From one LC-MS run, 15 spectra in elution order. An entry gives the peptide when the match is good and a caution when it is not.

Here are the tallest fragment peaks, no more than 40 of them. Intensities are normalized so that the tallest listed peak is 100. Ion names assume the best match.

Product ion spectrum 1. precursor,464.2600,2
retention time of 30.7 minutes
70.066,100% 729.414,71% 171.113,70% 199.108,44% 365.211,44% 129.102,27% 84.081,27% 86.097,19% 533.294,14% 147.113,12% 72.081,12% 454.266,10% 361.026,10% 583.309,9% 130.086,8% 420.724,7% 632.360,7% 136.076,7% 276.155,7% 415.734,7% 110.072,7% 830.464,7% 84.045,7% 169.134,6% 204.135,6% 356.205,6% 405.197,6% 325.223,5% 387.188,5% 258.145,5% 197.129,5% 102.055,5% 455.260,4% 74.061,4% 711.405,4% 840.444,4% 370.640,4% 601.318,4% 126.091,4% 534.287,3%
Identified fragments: [(147.113, "y1+"), (276.155, "y2+"), (405.197, "y3+"), (533.294, "y4+"), (632.360, "y5+"), (729.414, "y6+"), (365.211, "y6++"), (830.464, "y7+"), (415.734, "y7++"), (199.108, "b2+"), (129.102, "y1-H2O+"), (130.086, "y1-NH3+"), (258.145, "y2-H2O+"), (387.188, "y3-H2O+"), (711.405, "y6-H2O+"), (356.205, "y6-H2O++"), (171.113, "a2+"), (455.260, "p-H2O++"), (169.134, "int(PV-CO)"), (197.129, "int(PV)"), (325.223, "int(PVK)"), (454.266, "int(PVKE)"), (583.309, "int(PVKEE)"), (70.066, "immonium P"), (72.081, "immonium V"), (74.061, "immonium T"), (84.045, "immonium E-H2O"), (84.081, "immonium K-NH3"), (102.055, "immonium E")]
Assignment: PTPVKEEK
Est. probability: 99%
Explained intensity: 88% | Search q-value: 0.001 | Measured neutral mass: 926.505 Da

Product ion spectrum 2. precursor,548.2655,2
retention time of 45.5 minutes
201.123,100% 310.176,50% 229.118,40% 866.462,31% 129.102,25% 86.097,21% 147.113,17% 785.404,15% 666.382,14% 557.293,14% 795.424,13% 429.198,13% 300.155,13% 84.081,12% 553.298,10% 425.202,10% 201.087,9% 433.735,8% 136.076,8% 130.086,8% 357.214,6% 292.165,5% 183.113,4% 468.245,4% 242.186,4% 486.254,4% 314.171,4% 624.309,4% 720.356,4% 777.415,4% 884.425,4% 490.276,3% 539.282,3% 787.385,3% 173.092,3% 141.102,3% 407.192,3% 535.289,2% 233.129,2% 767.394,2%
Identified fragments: [(147.113, "y1+"), (201.123, "b2+"), (129.102, "y1-H2O+"), (130.086, "y1-NH3+"), (183.113, "b2-H2O+"), (84.081, "immonium K-NH3"), (86.097, "immonium L/I"), (136.076, "immonium Y")]
Assignment: LSYNNNWGK
Est. probability: 30%
Measured neutral mass: 1094.516 Da

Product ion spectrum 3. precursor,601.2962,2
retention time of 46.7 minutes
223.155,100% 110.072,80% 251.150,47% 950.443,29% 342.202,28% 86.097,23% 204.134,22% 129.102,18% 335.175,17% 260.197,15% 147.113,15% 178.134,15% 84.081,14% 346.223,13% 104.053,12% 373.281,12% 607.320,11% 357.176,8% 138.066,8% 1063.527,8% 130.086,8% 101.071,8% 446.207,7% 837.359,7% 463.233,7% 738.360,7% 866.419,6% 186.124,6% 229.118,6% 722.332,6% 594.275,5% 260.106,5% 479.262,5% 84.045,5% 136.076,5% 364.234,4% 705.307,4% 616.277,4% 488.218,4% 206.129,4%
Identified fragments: [(147.113, "y1+"), (204.134, "y2+"), (335.175, "y3+"), (463.233, "y4+"), (594.275, "y5+"), (722.332, "y6+"), (837.359, "y7+"), (950.443, "y8+"), (1063.527, "y9+"), (251.150, "b2+"), (364.234, "b3+"), (479.262, "b4+"), (607.320, "b5+"), (738.360, "b6+"), (866.419, "b7+"), (129.102, "y1-H2O+"), (130.086, "y1-NH3+"), (186.124, "y2-H2O+"), (446.207, "y4-NH3+"), (705.307, "y6-NH3+"), (346.223, "b3-H2O+"), (223.155, "a2+"), (229.118, "int(LD)"), (260.106, "int(QM)"), (342.202, "int(ILD)"), (357.176, "int(LDQ)"), (488.218, "int(LDQM)"), (84.045, "immonium Q-NH3"), (84.081, "immonium K-NH3"), (86.097, "immonium L/I"), (101.071, "immonium Q"), (104.053, "immonium M"), (110.072, "immonium H")]
Assignment: HILDQMQMGK as its M+1 isotope
Est. probability: 99%
Explained intensity: 90% | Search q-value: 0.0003 | Measured neutral mass: 1200.578 Da (M+1 peak)

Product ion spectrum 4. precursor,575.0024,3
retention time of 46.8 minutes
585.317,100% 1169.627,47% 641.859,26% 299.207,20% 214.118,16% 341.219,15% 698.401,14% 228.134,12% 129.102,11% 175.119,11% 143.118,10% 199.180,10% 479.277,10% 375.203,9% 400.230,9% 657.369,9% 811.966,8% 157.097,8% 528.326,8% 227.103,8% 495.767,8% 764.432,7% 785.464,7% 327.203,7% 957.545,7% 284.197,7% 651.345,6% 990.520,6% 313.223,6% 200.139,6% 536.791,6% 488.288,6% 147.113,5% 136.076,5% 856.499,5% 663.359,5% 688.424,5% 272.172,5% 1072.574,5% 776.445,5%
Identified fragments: [(175.119, "y1+"), (400.230, "y3+"), (528.326, "y4+"), (657.369, "y5+"), (785.464, "y6+"), (856.499, "y7+"), (957.545, "y8+"), (479.277, "y8++"), (1072.574, "y9+"), (536.791, "y9++"), (1169.627, "y10+"), (585.317, "y10++"), (641.859, "y11++"), (698.401, "y12++"), (811.966, "y15++"), (157.097, "b2+"), (214.118, "b3+"), (327.203, "b4+"), (129.102, "a2+"), (299.207, "a4+"), (200.139, "int(AK)"), (228.134, "int(GGI)"), (284.197, "int(GII)"), (341.219, "int(GGII)")]
Assignment: VGGIIIPDTAKEKPQR as its M+1 isotope
Est. probability: 99%
Explained intensity: 78% | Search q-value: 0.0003 | Measured neutral mass: 1721.985 Da (M+1 peak)

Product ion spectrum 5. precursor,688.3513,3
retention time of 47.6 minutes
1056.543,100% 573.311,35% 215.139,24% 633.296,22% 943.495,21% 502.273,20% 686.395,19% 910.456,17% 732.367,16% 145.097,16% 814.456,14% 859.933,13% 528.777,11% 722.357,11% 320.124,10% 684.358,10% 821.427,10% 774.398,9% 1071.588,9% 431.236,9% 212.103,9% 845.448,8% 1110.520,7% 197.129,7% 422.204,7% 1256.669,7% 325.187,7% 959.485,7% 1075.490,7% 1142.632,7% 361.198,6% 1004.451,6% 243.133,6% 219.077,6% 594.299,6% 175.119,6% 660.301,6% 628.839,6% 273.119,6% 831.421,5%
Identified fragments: [(175.119, "y1+"), (431.236, "y4+"), (502.273, "y5+"), (573.311, "y6+"), (686.395, "y7+"), (814.456, "y8+"), (943.495, "y9+"), (1071.588, "y10+"), (1142.632, "y11+"), (1256.669, "y12+"), (628.839, "y12++"), (774.398, "y14++"), (831.421, "y15++"), (859.933, "y16++"), (910.456, "y17++"), (243.133, "b2+"), (684.358, "y13-NH3++"), (660.301, "b6-H2O+"), (215.139, "a2+"), (273.119, "int(TGN)")]
Assignment: ELTGNYQNAKEQLAAANAR as its M+1 isotope
Est. probability: 99%
Explained intensity: 47% | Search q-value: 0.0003 | Measured neutral mass: 2062.032 Da (M+1 peak)

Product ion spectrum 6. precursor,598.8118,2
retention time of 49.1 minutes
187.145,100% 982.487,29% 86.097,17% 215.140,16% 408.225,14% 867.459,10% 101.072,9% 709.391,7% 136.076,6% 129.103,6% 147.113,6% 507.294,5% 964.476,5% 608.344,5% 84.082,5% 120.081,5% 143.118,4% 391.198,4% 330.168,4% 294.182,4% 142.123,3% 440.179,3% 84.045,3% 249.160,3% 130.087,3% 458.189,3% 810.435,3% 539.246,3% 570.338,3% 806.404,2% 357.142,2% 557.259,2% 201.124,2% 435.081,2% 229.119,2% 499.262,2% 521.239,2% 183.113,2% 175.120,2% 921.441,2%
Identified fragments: [(147.113, "y1+"), (294.182, "y2+"), (408.225, "y3+"), (507.294, "y4+"), (608.344, "y5+"), (709.391, "y6+"), (810.435, "y7+"), (867.459, "y8+"), (982.487, "y9+"), (215.140, "b2+"), (330.168, "b3+"), (129.103, "y1-H2O+"), (130.087, "y1-NH3+"), (391.198, "y3-NH3+"), (964.476, "y9-H2O+"), (187.145, "a2+"), (183.113, "int(TV-H2O)"), (201.124, "int(TV)"), (229.119, "int(LD)"), (84.082, "immonium K-NH3"), (86.097, "immonium L/I"), (120.081, "immonium F")]
Assignment: TLDGTTTVNFK
Est. probability: 99%
Explained intensity: 82% | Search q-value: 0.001 | Measured neutral mass: 1195.609 Da

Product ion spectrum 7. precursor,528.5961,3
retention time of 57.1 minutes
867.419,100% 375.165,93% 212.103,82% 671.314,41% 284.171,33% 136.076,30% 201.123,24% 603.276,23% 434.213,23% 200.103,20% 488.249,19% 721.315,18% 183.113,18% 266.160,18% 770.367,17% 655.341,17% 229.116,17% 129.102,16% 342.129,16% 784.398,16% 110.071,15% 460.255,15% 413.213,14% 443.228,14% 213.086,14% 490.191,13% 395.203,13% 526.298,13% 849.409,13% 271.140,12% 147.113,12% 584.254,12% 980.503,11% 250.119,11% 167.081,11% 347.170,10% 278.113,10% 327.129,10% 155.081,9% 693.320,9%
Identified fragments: [(147.113, "y1+"), (284.171, "y2+"), (413.213, "y3+"), (526.298, "y4+"), (655.341, "y5+"), (770.367, "y6+"), (867.419, "y7+"), (434.213, "y7++"), (980.503, "y8+"), (229.116, "b2+"), (603.276, "b5+"), (129.102, "y1-H2O+"), (266.160, "y2-H2O+"), (395.203, "y3-H2O+"), (849.409, "y7-H2O+"), (201.123, "a2+"), (212.103, "int(PN)"), (213.086, "int(DP)"), (250.119, "int(NY-CO)"), (278.113, "int(NY)"), (327.129, "int(DPN)"), (342.129, "int(PDE)"), (375.165, "int(PNY)"), (488.249, "int(PNYI)"), (490.191, "int(DPNY)"), (584.254, "int(PDEIE)"), (721.315, "int(PDEIEH)"), (110.071, "immonium H"), (136.076, "immonium Y")]
Assignment: IDPNYIPDEIEHK as its M+1 isotope
Est. probability: 99%
Explained intensity: 80% | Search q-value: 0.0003 | Measured neutral mass: 1582.766 Da (M+1 peak)

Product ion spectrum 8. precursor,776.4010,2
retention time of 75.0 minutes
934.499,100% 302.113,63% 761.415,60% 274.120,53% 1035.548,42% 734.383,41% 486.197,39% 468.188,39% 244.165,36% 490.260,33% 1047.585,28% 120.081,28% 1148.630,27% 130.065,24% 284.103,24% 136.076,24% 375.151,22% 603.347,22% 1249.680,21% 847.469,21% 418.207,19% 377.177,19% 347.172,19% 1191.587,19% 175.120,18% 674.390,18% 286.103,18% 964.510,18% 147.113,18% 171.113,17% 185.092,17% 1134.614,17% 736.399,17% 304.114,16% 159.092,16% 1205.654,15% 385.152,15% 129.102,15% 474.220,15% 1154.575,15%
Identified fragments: [(147.113, "y1+"), (244.165, "y2+"), (734.383, "y6+"), (847.469, "y7+"), (934.499, "y8+"), (1047.585, "y9+"), (1148.630, "y10+"), (1249.680, "y11+"), (302.113, "b2+"), (129.102, "y1-H2O+"), (284.103, "b2-H2O+"), (385.152, "b3-H2O+"), (486.197, "b4-H2O+"), (274.120, "a2+"), (120.081, "immonium F"), (159.092, "immonium W")]
Assignment: DWTTISITNFQPK as its M+1 isotope
Est. probability: 99%
Explained intensity: 50% | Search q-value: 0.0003 | Measured neutral mass: 1550.787 Da (M+1 peak)

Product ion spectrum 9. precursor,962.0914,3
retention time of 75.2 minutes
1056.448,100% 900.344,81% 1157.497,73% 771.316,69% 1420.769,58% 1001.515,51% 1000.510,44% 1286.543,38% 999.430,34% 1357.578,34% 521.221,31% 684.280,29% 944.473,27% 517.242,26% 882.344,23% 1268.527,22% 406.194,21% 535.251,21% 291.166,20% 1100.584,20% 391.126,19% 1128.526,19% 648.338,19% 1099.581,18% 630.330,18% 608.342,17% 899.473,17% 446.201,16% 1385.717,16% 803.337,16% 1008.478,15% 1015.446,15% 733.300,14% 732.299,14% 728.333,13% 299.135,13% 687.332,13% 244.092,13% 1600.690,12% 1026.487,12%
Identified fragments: [(291.166, "y3+"), (406.194, "y4+"), (521.221, "y5+"), (684.280, "y6+"), (771.316, "y7+"), (999.430, "y9+"), (1056.448, "y10+"), (1157.497, "y11+"), (1286.543, "y12+"), (1357.578, "y13+"), (535.251, "b6+"), (648.338, "b7+"), (1026.487, "b10+"), (882.344, "y8-H2O+"), (1268.527, "y12-H2O+"), (299.135, "b4-H2O+"), (446.201, "b5-H2O+"), (517.242, "b6-H2O+"), (630.330, "b7-H2O+"), (1008.478, "b10-H2O+"), (244.092, "int(ADG)")]
Assignment: SGATFALNTYWADGAAETGVESYDDSGK as its M+1 isotope
Est. probability: 99%
Explained intensity: 57% | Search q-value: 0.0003 | Measured neutral mass: 2883.252 Da (M+1 peak)

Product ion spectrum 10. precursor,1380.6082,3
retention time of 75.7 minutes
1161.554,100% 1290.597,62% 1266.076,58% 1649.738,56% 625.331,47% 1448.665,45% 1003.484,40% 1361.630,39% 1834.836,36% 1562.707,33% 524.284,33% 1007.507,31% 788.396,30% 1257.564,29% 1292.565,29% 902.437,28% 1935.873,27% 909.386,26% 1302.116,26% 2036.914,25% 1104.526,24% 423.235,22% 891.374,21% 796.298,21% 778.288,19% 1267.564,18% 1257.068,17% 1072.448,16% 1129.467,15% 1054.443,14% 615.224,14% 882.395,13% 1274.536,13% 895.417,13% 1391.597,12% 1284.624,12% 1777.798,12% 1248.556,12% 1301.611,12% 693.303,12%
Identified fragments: [(423.235, "y3+"), (524.284, "y4+"), (625.331, "y5+"), (788.396, "y6+"), (902.437, "y7+"), (1003.484, "y8+"), (1104.526, "y9+"), (1161.554, "y10+"), (1290.597, "y11+"), (1361.630, "y12+"), (1448.665, "y13+"), (1562.707, "y14+"), (1649.738, "y15+"), (1777.798, "y16+"), (1834.836, "y17+"), (1935.873, "y18+"), (2036.914, "y19+"), (1266.076, "y23++"), (796.298, "b7+"), (909.386, "b8+"), (1072.448, "b9+"), (1129.467, "b10+"), (1391.597, "b12+"), (1257.068, "y23-H2O++"), (1257.564, "y23-NH3++"), (615.224, "b6-H2O+"), (778.288, "b7-H2O+"), (891.374, "b8-H2O+"), (1054.443, "b9-H2O+")]
Assignment: SEAESEYLYGYVSEPYSFTTGQSNSAEGTTNYTTFTR as its M+2 isotope
Est. probability: 99%
Explained intensity: 83% | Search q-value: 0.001 | Measured neutral mass: 4138.803 Da (M+2 peak)

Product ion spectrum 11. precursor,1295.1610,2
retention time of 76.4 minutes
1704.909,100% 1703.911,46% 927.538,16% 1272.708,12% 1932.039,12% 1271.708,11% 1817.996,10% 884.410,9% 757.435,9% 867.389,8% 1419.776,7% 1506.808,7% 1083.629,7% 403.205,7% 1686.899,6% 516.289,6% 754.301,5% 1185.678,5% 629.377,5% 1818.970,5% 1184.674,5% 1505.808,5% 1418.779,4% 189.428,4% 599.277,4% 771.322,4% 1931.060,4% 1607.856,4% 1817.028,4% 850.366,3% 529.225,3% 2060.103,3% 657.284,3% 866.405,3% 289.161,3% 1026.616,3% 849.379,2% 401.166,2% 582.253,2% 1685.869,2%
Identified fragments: [(289.161, "y2+"), (403.205, "y3+"), (516.289, "y4+"), (629.377, "y5+"), (757.435, "y6+"), (927.538, "y8+"), (1083.629, "y10+"), (1184.674, "y11+"), (1271.708, "y12+"), (1418.779, "y13+"), (1505.808, "y14+"), (1703.911, "y16+"), (401.166, "b4+"), (529.225, "b5+"), (657.284, "b6+"), (771.322, "b7+"), (884.410, "b8+"), (754.301, "b7-NH3+"), (866.405, "b8-H2O+"), (867.389, "b8-NH3+"), (1185.678, "y11+ isotope"), (1272.708, "y12+ isotope"), (1419.776, "y13+ isotope"), (1506.808, "y14+ isotope"), (1704.909, "y16+ isotope")]
Assignment: GDIDQQNLPTSFSTGVGIQLLNNR as its M+2 isotope
Est. probability: 99%
Explained intensity: 81% | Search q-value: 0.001 | Measured neutral mass: 2588.307 Da (M+2 peak)

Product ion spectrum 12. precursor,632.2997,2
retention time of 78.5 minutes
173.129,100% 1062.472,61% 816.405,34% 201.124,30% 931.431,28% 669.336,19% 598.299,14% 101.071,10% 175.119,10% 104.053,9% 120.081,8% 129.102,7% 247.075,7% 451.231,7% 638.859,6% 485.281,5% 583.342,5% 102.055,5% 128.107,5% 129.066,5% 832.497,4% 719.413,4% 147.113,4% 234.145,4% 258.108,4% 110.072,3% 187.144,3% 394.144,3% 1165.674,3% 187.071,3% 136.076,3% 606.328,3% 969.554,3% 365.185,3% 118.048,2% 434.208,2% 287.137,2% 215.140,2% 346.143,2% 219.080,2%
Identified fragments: [(175.119, "y1+"), (451.231, "y3+"), (598.299, "y4+"), (669.336, "y5+"), (816.405, "y6+"), (931.431, "y7+"), (1062.472, "y8+"), (201.124, "b2+"), (287.137, "y2-NH3+"), (434.208, "y3-NH3+"), (173.129, "a2+"), (219.080, "int(MD-CO)"), (247.075, "int(MD)"), (346.143, "int(VMD)"), (394.144, "int(MDF)"), (102.055, "immonium E"), (104.053, "immonium M"), (120.081, "immonium F")]
Assignment: TVMDFAFFER as its M+1 isotope
Est. probability: 99%
Explained intensity: 79% | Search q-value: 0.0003 | Measured neutral mass: 1262.585 Da (M+1 peak)

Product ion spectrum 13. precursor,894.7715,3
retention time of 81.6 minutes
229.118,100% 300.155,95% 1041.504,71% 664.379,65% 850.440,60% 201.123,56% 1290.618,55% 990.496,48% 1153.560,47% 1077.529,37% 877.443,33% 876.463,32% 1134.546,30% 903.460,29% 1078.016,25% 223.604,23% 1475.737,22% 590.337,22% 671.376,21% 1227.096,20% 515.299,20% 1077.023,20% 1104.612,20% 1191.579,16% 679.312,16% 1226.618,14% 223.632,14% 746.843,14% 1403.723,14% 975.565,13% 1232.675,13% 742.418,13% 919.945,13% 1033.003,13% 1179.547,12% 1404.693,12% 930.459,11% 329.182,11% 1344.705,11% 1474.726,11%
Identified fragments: [(590.337, "y5+"), (903.460, "y8+"), (990.496, "y9+"), (1153.560, "y10+"), (1290.618, "y11+"), (1403.723, "y12+"), (1474.726, "y13+"), (1041.504, "y18++"), (1077.023, "y19++"), (1134.546, "y20++"), (1226.618, "y22++"), (229.118, "b2+"), (300.155, "b3+"), (930.459, "b9+"), (1077.529, "b10+"), (329.182, "y3-NH3+"), (1033.003, "y18-NH3++"), (201.123, "a2+"), (679.312, "int(PFSFEA)"), (1475.737, "y13+ isotope")]
Assignment: VEALDAPFSFEALHYSPTDMLQAK as its M+2 isotope
Est. probability: 99%
Explained intensity: 62% | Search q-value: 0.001 | Measured neutral mass: 2681.293 Da (M+2 peak)

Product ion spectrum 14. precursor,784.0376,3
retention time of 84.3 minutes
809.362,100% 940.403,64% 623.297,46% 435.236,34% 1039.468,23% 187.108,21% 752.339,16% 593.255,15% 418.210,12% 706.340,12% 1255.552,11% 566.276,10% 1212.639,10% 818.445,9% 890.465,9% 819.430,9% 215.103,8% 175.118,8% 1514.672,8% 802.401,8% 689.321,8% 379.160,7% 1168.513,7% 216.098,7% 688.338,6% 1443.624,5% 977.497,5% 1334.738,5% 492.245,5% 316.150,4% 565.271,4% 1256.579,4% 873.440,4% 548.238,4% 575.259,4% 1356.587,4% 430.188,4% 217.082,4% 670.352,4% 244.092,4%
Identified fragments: [(175.118, "y1+"), (435.236, "y3+"), (566.276, "y4+"), (623.297, "y5+"), (752.339, "y6+"), (809.362, "y7+"), (215.103, "b2+"), (316.150, "b3+"), (430.188, "b4+"), (593.255, "b5+"), (706.340, "b6+"), (819.430, "b7+"), (890.465, "b8+"), (977.497, "b9+"), (418.210, "y3-NH3+"), (688.338, "b6-H2O+"), (689.321, "b6-NH3+"), (802.401, "b7-NH3+"), (873.440, "b8-NH3+"), (187.108, "a2+"), (216.098, "int(TN)"), (217.082, "int(SE)"), (244.092, "int(GEG)"), (379.160, "int(TNY)"), (492.245, "int(TNYL)")]
Assignment: DVTNYLIASTSEVM[+15.9949]GEGMPYR as its M+1 isotope
Est. probability: 90%
Explained intensity: 69% | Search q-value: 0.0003 | Measured neutral mass: 2349.091 Da (M+1 peak)

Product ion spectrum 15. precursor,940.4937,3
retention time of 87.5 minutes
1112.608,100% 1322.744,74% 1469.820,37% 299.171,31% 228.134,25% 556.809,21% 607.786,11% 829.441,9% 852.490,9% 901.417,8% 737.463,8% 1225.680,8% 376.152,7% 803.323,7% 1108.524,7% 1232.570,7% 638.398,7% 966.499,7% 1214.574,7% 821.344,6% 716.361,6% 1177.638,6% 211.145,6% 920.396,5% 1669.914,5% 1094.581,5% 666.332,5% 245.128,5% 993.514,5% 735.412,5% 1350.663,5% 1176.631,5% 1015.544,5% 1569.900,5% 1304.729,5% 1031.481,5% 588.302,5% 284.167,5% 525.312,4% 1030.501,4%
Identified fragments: [(284.167, "y2+"), (525.312, "y4+"), (638.398, "y5+"), (737.463, "y6+"), (852.490, "y7+"), (1015.544, "y8+"), (1112.608, "y9+"), (556.809, "y9++"), (1225.680, "y10+"), (1322.744, "y11+"), (1469.820, "y12+"), (735.412, "y12++"), (1669.914, "y14+"), (228.134, "b2+"), (299.171, "b3+"), (901.417, "b9+"), (1094.581, "y9-H2O+"), (1304.729, "y11-H2O+"), (1031.481, "b10-NH3+"), (1232.570, "b12-H2O+"), (211.145, "int(PI)"), (245.128, "int(FP)"), (376.152, "int(PYD)"), (588.302, "int(PYDVL)"), (716.361, "int(PYDVLQ)")]
Assignment: INAIDDTTGFTTVFPIPYDVLQLHK as its M+1 isotope
Est. probability: 99%
Explained intensity: 81% | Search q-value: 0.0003 | Measured neutral mass: 2818.459 Da (M+1 peak)

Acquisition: The sample under study is from Segatella baroniae B14. The peptides result from digestion with trypsin. Instrument and fragmentation method: Q Exactive HF, HCD.